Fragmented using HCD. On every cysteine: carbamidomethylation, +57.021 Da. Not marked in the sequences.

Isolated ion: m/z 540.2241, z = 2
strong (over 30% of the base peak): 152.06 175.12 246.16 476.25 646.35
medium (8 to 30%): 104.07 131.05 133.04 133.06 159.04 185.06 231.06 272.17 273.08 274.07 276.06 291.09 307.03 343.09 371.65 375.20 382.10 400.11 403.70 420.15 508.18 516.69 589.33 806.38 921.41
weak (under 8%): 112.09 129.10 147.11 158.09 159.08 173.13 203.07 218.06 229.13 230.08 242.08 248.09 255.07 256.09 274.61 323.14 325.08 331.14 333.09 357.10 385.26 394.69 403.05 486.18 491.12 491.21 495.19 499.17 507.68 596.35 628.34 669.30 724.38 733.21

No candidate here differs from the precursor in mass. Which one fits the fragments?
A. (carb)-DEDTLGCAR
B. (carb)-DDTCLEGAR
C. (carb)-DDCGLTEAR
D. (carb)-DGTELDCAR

C

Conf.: 0.99
Fragment assignments:
175.12	y1
246.16	y2
375.20	y3
476.25	y4
589.33	y5
646.35	y6
806.38	y7
403.70	y7^2+
921.41	y8
159.04	b1
274.07	b2
491.12	b4
158.09	y1-NH3
229.13	y2-NH3
628.34	y6-H2O
394.69	y7-H2O^2+
131.05	a1
218.06	int(CG)
276.06	int(DC)
331.14	int(CGL)
333.09	int(DCG)
112.09	immonium R-NH3
133.04	immonium C(cam)